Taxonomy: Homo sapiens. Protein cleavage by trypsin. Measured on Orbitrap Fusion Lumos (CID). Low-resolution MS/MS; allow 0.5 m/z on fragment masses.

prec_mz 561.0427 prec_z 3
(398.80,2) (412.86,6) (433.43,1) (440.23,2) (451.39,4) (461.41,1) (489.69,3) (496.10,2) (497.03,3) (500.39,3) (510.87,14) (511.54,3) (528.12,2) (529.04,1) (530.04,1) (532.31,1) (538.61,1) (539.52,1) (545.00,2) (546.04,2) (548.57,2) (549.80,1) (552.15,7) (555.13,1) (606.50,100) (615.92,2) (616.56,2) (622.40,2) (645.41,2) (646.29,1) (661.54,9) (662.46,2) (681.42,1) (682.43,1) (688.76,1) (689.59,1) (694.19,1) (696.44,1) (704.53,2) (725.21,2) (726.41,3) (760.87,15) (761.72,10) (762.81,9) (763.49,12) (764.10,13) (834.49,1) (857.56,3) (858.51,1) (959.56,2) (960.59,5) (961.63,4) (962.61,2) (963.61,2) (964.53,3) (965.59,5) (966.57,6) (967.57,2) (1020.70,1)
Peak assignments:
451.39	y1+
661.54	y3+
760.87	y4+
857.56	y5+
645.41	y6++
412.86	b2++
510.87	b4++
662.46	y3+ 13C
858.51	y5+ 13C
Best hit: (+304.21)-SK(+304.21)PVPLK(+304.21), probability 95%
Modified residues: a TMTpro tag on the N-terminus, a TMTpro tag on K2 and a TMTpro tag on K7; Precursor mass error: -3.4 ppm; Matched intensity: 19%; Cleavages seen: 5 of 6; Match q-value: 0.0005; Neutral mass: 1680.106 Da; Stretches of unproven order: P5-L6